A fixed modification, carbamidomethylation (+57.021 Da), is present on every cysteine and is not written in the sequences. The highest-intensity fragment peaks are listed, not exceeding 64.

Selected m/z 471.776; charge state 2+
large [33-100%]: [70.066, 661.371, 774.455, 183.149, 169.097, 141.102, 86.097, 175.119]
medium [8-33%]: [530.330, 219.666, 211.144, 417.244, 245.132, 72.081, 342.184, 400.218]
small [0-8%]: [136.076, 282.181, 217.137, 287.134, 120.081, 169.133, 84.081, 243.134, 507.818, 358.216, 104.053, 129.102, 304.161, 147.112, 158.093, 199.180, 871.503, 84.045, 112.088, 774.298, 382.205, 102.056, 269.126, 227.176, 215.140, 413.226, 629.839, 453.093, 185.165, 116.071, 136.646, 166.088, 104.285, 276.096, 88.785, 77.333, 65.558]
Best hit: APLMILER (confidence 99%)
Chemical formula: C42H75N11O11S; Share of listed intensity explained: 85%; Bond coverage: 7 of 7; Organism: Saccharomyces cerevisiae; Observed mass: 941.537 Da
Ions assigned:
imm. P	70.066
imm. E-18	84.045
imm. L/I	86.097
imm. E	102.056
imm. M	104.053
imm. R-17	112.088
a2	141.102
y1-17	158.093
b2	169.097
y1	175.119
int PL-28	183.149
int IL-28	199.180
int PL	211.144
int LE-28	215.140
int LM-28	217.137
int IL	227.176
int LE	243.134
int LM	245.132
b3	282.181
y2-17	287.134
y2	304.161
int PLM	342.184
int LMI	358.216
y3-17	400.218
b4	413.226
y3	417.244
y4	530.330
y5	661.371
y6	774.455
y7	871.503

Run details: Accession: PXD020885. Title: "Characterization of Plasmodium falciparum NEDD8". The biological source of the sample is Saccharomyces cerevisiae. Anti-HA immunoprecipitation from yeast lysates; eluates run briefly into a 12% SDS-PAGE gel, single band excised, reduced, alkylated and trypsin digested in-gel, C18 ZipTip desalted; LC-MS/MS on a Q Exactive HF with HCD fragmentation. For digestion, trypsin was used. MS2 spectra: HCD, acquired on Q Exactive HF.